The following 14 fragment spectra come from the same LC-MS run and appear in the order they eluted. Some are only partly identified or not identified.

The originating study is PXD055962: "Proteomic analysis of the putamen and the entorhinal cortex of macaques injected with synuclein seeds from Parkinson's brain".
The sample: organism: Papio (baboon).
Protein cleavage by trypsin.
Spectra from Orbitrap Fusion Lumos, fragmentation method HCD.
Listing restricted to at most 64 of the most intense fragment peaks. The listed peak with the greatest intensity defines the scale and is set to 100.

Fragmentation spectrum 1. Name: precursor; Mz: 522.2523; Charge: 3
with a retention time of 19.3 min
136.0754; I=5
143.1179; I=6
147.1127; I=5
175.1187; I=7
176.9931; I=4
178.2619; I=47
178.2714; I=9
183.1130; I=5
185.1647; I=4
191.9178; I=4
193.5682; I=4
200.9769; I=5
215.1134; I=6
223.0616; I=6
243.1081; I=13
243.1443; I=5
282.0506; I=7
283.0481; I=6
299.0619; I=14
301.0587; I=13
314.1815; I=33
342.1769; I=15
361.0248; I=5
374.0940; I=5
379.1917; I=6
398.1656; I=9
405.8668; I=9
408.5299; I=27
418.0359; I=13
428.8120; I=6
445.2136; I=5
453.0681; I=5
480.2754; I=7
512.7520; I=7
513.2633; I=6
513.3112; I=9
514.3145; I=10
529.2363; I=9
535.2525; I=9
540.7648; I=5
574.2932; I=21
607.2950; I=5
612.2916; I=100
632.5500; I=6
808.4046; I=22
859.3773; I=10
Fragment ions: 175.1187 y1 +R; 574.2932 y6; 808.4046 y8 +PH; 535.2525 y11 2+ +SSS; 612.2916 y13 2+ +PG; 243.1081 b4; 342.1769 b5 +V; 215.1134 a4; 314.1815 a5
Plausible peptides: {"AGGGVPGSSSPHPGTGSR": "90%"}
PTMs: none
Elemental formula: C63H101N23O24
Error: -2.5 ppm
Backbone bonds with an ion: 6 of 17

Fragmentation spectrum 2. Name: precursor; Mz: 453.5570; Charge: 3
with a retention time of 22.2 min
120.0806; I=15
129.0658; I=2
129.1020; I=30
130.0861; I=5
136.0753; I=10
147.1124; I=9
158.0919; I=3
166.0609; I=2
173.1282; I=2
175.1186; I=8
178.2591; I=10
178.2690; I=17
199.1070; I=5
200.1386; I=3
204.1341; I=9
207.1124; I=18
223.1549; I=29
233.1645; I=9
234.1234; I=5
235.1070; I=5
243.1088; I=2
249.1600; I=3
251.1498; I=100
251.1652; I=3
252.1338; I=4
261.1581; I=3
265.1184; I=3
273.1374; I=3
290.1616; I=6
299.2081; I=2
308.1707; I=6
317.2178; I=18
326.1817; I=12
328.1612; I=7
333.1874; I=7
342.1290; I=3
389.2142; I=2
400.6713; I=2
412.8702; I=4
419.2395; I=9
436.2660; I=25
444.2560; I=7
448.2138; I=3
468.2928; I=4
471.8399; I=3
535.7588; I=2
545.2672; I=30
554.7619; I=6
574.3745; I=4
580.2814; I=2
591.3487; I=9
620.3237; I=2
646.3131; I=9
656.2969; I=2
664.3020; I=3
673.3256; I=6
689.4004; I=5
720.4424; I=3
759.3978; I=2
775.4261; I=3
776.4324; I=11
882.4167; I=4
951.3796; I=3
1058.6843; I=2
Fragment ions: 147.1124 y1 +K; 620.3237 y5; 882.4167 y7 +DF; 554.7619 y9 2+ +PE; 251.1498 b2 +LH; 129.1020 y1-H2O; 130.0861 y1-NH3; 223.1549 a2; 342.1290 internal PED; 120.0806 Imm-F
Plausible peptides: {"LHPEDFSEKEK": "90%"}
PTMs: none
Elemental formula: C60H91N15O21
Error: -1.6 ppm
Backbone bonds with an ion: 4 of 10

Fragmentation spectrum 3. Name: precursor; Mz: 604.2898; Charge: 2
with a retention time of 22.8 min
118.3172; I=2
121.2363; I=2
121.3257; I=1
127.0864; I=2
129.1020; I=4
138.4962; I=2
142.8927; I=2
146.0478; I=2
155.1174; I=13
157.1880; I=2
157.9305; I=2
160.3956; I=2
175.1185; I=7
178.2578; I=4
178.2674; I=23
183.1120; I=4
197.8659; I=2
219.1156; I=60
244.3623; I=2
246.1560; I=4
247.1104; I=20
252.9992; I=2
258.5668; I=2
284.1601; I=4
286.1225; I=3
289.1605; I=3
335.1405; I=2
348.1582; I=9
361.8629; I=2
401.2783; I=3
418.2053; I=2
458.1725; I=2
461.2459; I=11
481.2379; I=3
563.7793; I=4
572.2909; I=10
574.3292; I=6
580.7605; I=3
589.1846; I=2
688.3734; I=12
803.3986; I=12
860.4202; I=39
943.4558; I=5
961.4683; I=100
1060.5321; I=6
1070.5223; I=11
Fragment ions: 175.1185 y1 +R; 246.1560 y2 +A; 461.2459 y4 +NT; 574.3292 y5 +I; 688.3734 y6 +N; 803.3986 y7 +D; 860.4202 y8 +G; 961.4683 y9 +T; 481.2379 y9 2+; 1060.5321 y10 +V; 247.1104 b2 +M[+15.9949]V; 348.1582 b3 +T; 943.4558 y9-H2O; 183.1120 b2-CH4SO; 284.1601 b3-CH4SO; 219.1156 a2; 572.2909 prec-CH4SO 2+
Plausible peptides: {"M[+15.9949]VTGDNINTAR": "99%"}
PTMs: oxidation on M1
Elemental formula: C47H82N16O19S
Error: -1.0 ppm
Backbone bonds with an ion: 9 of 10

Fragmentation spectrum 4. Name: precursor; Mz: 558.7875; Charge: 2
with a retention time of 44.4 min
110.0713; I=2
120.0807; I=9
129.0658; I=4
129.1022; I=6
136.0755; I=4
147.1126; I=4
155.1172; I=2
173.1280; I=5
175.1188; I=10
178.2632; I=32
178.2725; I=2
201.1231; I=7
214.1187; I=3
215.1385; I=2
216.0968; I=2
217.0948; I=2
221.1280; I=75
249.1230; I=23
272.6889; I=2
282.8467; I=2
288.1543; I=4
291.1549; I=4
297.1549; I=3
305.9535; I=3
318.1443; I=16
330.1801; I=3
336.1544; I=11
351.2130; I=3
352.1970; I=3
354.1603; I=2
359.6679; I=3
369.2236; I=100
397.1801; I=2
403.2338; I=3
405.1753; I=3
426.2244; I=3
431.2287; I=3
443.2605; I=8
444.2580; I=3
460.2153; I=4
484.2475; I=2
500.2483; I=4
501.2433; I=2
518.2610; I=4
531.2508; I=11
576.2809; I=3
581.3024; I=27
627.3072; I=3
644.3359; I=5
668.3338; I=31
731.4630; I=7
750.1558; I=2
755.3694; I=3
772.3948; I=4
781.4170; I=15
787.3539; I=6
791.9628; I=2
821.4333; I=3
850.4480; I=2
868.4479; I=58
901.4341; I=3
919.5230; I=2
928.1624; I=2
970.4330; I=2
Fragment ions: 175.1188 y1 +R; 369.2236 y3 +PP; 484.2475 y4 +D; 581.3024 y5 +P; 291.1549 y5 2+; 668.3338 y6 +S; 781.4170 y7 +L; 868.4479 y8 +S; 249.1230 b2 +TF; 336.1544 b3 +S; 351.2130 y3-H2O; 352.1970 y3-NH3; 318.1443 b3-H2O; 431.2287 b4-H2O; 518.2610 b5-H2O; 221.1280 a2; 173.1280 internal SL-CO; 201.1231 internal SL; 288.1543 internal SLS; 120.0807 Imm-F
Plausible peptides: {"TFSLSPDPPR": "99%"}
PTMs: none
Elemental formula: C50H77N13O16
Error: -0.6 ppm
Backbone bonds with an ion: 7 of 9

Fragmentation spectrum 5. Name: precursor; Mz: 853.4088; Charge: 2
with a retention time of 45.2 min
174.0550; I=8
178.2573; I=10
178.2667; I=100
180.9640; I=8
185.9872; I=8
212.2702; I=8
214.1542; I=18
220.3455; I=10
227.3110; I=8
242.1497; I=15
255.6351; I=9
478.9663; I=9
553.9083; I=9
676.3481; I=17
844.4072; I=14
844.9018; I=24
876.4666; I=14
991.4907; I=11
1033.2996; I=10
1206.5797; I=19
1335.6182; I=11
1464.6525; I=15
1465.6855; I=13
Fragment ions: 676.3481 y6; 876.4666 y8 +SL; 991.4907 y9 +D; 1206.5797 y11 +SQ; 1335.6182 y12 +E; 1464.6525 y13 +E; 242.1497 b2 +QL; 214.1542 a2; 844.4072 prec-H2O 2+; 844.9018 prec-NH3 2+
Plausible peptides: {"QLEESQDSLSEELAK": "90%"}
PTMs: none
Elemental formula: C70H116N18O31
Error: -1.4 ppm
Backbone bonds with an ion: 6 of 14

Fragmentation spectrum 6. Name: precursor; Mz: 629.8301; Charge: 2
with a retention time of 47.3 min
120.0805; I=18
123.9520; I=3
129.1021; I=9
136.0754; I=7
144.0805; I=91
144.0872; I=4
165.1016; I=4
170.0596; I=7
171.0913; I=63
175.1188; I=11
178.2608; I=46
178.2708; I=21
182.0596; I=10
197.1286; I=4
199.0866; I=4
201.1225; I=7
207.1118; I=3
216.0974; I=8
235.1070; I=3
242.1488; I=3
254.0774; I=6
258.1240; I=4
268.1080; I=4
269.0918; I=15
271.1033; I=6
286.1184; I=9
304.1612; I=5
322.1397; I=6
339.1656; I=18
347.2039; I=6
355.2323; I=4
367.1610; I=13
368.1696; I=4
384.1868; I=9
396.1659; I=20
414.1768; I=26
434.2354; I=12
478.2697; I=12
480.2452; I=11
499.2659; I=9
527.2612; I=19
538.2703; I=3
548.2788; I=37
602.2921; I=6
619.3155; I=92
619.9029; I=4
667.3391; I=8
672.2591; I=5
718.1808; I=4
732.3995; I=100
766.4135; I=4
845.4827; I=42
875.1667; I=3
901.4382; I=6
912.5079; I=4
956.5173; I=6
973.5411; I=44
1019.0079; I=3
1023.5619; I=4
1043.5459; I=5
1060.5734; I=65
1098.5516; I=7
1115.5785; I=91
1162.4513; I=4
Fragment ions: 175.1188 y1 +R; 732.3995 y6; 845.4827 y7 +L; 414.1768 b3 +HFE; 527.2612 b4 +L; 956.5173 y8-H2O; 396.1659 b3-H2O; 499.2659 a4; 120.0805 Imm-F
Plausible peptides: {"HFELGEDKKR": "85%", "something else": "15%"}
PTMs: none
Elemental formula: C55H87N17O17
Error: -0.7 ppm
Backbone bonds with an ion: 3 of 9

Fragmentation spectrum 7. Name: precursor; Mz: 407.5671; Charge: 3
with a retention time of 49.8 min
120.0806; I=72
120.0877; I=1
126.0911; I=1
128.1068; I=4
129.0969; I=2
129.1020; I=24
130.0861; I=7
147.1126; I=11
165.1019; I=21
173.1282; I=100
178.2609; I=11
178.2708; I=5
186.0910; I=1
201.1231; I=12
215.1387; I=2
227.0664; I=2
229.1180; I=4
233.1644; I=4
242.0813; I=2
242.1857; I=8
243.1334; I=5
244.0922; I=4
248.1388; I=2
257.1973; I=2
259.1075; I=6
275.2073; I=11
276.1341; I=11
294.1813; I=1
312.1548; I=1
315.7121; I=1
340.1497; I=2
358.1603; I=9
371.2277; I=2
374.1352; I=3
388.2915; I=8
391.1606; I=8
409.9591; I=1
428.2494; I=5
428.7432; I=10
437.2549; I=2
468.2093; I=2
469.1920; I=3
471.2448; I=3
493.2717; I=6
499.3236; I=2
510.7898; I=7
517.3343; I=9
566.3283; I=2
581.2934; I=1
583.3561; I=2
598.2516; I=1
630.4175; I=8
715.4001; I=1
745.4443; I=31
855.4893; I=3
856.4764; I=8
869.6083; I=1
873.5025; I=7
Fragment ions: 147.1126 y1 +K; 275.2073 y2 +K; 388.2915 y3 +L; 517.3343 y4 +E; 630.4175 y5 +L; 315.7121 y5 2+; 745.4443 y6 +D; 873.5025 y7 +Q; 437.2549 y7 2+; 510.7898 y8 2+ +F; 201.1231 b2 +SL; 129.1020 y1-H2O; 130.0861 y1-NH3; 257.1973 y2-H2O; 499.3236 y4-H2O; 855.4893 y7-H2O; 856.4764 y7-NH3; 428.2494 y7-H2O 2+; 428.7432 y7-NH3 2+; 173.1282 a2; 215.1387 internal LE-CO; 229.1180 internal DL; 242.1857 internal LK; 243.1334 internal LE; 244.0922 internal QD; 248.1388 internal FQ-CO; 276.1341 internal FQ; 340.1497 internal DLE-H2O; 358.1603 internal DLE; 371.2277 internal ELK; 391.1606 internal FQD; 471.2448 internal DLEL; 120.0806 Imm-F
Plausible peptides: {"SLFQDLELKK": "99%"}
PTMs: none
Elemental formula: C56H93N13O17
Error: -1.4 ppm
Backbone bonds with an ion: 8 of 9

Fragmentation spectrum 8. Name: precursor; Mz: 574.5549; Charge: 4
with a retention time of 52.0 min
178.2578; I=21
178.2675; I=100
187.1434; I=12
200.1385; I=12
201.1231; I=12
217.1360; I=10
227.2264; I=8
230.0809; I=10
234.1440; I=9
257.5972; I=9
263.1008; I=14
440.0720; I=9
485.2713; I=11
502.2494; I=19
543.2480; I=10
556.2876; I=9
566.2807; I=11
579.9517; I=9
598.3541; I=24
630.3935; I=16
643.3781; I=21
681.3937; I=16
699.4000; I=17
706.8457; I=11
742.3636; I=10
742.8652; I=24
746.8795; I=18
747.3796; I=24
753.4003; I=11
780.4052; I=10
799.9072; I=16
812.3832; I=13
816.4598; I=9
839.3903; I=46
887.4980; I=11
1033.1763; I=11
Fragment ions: 234.1440 y2 +SK; 643.3781 y6; 706.8457 y13 2+; 742.3636 y14 2+ +A; 485.2713 b5; 598.3541 b6 +L; 699.4000 b7 +T; 753.4003 b15 2+; 201.1231 y4-NH3 2+; 681.3937 b7-H2O
Plausible peptides: {"KVADALTLAVGHVDDM[+15.9949]PQALSK": "90%"}
PTMs: oxidation on M16
Elemental formula: C99H167N27O33S
Error: -1.5 ppm
Backbone bonds with an ion: 8 of 21

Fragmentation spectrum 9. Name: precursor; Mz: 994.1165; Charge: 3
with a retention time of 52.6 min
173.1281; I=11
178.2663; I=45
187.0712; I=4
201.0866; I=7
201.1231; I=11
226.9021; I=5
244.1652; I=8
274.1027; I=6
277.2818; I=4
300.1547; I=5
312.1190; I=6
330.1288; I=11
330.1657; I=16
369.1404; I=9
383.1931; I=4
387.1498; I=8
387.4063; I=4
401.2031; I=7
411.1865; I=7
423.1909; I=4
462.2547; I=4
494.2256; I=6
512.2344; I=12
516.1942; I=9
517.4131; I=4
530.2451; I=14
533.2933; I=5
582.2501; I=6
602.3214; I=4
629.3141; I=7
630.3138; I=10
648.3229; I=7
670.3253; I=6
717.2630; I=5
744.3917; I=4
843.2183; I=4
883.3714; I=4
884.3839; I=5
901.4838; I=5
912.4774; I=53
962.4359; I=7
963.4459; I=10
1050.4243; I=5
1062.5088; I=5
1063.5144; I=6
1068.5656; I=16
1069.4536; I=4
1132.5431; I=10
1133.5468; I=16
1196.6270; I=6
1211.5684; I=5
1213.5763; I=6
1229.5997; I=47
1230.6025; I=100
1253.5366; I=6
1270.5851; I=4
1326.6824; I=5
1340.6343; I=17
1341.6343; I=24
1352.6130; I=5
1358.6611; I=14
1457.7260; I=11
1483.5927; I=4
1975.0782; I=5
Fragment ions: 244.1652 y2 +PK; 744.3917 y8; 912.4774 y10 +PA; 1068.5656 y12 +GV; 1196.6270 y14 +GA; 1132.5431 y26 2+; 330.1288 b3 +[+42.0106]-AES; 387.1498 b4 +G; 516.1942 b5 +E; 717.2630 b8 +SGG; 312.1190 b3-H2O; 369.1404 b4-H2O; 274.1027 internal ESG; 582.2501 internal PPGSQD
Plausible peptides: {"[+42.0106]-AESGESGGPPGSQDSAAGAEGAGVPAAAASAEPK": "90%"}
PTMs: acetylation on the N-terminus
Elemental formula: C121H190N36O52
Error: -1.8 ppm
Backbone bonds with an ion: 9 of 33
Further peaks fit a co-eluting peptide: SLEAEVQPAVNAEDADLSK, charge 2, m/z 993.49; its peaks: 201.1231 b2; 330.1657 b3; 401.2031 b4; 462.2547 y4; 530.2451 b5; 533.2933 y5; 629.3141 b6; 648.3229 y6; 962.4359 y9; 1229.5997 y12

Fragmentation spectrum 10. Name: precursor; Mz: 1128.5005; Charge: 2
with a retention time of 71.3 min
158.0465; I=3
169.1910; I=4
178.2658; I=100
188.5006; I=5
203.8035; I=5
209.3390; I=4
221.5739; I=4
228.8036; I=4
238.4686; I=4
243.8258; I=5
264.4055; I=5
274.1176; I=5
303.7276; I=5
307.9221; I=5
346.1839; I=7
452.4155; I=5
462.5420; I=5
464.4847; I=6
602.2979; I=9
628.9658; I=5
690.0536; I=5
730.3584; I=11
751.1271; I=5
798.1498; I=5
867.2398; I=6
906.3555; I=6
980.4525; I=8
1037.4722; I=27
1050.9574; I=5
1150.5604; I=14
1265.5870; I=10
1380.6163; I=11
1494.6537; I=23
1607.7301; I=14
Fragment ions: 346.1839 y3 +GNR; 602.2979 y6 +GAQ; 730.3584 y7 +Q; 980.4525 y9 +SY; 1037.4722 y10 +G; 1150.5604 y11 +L; 1265.5870 y12 +D; 1380.6163 y13 +D; 1494.6537 y14 +N; 1607.7301 y15 +L
Plausible peptides: {"AFEDWLNDDLGSYQGAQGNR": "99%"}
PTMs: none
Elemental formula: C97H138N28O35
Error: -0.7 ppm
Backbone bonds with an ion: 10 of 19

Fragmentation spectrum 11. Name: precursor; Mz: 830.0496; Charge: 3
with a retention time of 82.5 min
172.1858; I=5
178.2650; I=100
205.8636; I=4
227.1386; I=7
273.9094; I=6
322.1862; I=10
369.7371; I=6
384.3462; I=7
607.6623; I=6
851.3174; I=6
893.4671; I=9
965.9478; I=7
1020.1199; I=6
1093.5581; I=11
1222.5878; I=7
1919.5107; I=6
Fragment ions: 322.1862 y2 +FR; 893.4671 y7; 1093.5581 y9 +AE; 1222.5878 y10 +E; 965.9478 y18 2+; 227.1386 b2 +[+42.0106]-AL
Plausible peptides: {"[+42.0106]-ALSDEPAAGGPEEEAEEETLVFR": "90%"}
PTMs: acetylation on the N-terminus
Elemental formula: C106H162N26O43
Error: -0.8 ppm
Backbone bonds with an ion: 6 of 22

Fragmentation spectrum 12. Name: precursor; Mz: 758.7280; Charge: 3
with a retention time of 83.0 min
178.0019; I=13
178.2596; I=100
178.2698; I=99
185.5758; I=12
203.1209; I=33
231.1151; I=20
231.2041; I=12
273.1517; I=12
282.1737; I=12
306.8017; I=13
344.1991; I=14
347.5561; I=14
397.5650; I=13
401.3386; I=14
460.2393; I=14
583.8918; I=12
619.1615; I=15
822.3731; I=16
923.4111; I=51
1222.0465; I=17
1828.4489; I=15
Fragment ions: 460.2393 y4; 923.4111 y9; 231.1151 b2 +MV; 344.1991 b3 +L; 203.1209 a2
Plausible peptides: {"MVLVDLPGVINTVTSGM[+15.9949]APDTK": "60%", "something else": "40%"}

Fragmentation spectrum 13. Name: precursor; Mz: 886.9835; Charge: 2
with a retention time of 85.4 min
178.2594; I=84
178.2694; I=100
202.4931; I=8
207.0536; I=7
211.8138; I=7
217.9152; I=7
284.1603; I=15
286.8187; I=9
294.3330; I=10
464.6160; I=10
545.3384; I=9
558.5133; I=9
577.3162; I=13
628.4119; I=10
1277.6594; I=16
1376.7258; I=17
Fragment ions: 577.3162 y4; 1277.6594 y11; 1376.7258 y12 +V
Plausible peptides: {"IPSVVTGTDVVQWLMK": "60%", "something else": "40%"}

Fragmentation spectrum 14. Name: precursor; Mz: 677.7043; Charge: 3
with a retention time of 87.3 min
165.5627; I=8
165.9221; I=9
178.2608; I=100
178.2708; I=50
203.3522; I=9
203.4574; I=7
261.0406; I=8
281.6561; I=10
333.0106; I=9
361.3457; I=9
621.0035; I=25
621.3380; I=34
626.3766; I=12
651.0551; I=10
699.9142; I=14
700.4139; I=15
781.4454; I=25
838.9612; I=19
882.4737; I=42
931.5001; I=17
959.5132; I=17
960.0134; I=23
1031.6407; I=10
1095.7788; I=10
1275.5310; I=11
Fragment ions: 626.3766 y11 2+; 699.9142 y12 2+ +F; 781.4454 y13 2+ +Y; 838.9612 y14 2+ +D; 882.4737 y15 2+ +S; 621.0035 y16 3+ +P; 959.5132 y17 2+ +G; 621.3380 y16 3+ isotope; 700.4139 y12 2+ isotope; 960.0134 y17 2+ isotope
Plausible peptides: {"LGPSDYFGEIALLLNRPR": "90%"}
PTMs: none
Elemental formula: C93H147N25O26
Error: -1.9 ppm
Backbone bonds with an ion: 7 of 17